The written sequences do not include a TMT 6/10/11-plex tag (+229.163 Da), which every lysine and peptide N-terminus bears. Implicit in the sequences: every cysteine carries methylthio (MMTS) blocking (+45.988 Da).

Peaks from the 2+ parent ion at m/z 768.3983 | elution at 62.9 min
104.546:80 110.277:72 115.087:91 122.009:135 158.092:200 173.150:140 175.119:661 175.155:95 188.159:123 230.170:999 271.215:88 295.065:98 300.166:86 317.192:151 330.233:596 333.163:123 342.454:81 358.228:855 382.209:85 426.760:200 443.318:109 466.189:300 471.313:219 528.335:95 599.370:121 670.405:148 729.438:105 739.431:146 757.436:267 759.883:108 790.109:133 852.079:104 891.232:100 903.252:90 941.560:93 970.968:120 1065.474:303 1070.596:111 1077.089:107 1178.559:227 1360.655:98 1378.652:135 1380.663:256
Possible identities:
#1 QLGAASIAECAAR, 0.99
PTMs: only the fixed ones; Molecular formula: C60[13C]4H111N18[15N]O20S2; Monoisotopic mass: 1534.7799 Da; Backbone bonds with an ion: 10 of 12; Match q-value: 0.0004; Source protein: Plasminogen (PLG, G1U9Q9); Position in protein: 40-52; Protein's organism: Oryctolagus cuniculus; Order not fixed by the main ion series: I7-A8
Ion assignments:
mz,ion
175.119,y1
317.192,y3
466.189,y4
1065.474,y11
1178.559,y12
358.228,b1
471.313,b2
528.335,b3
599.370,b4
670.405,b5
757.436,b6
941.560,b8
1070.596,b9
158.092,y1-NH3
300.166,y3-NH3
739.431,b6-H2O
330.233,a1
443.318,a2
729.438,a6
759.883,precursor-NH3++
230.170,whole tag

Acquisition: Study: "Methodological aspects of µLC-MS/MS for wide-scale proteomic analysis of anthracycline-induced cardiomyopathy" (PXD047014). The sample was prepared from Oryctolagus cuniculus. Recorded for this sample: strain: New Zealand White; material: left ventricular myocardium; tmt channels: daunorubicin-treated and saline control, 3 animals each. Protease: trypsin. MS/MS on Q Exactive, fragmentation by HCD.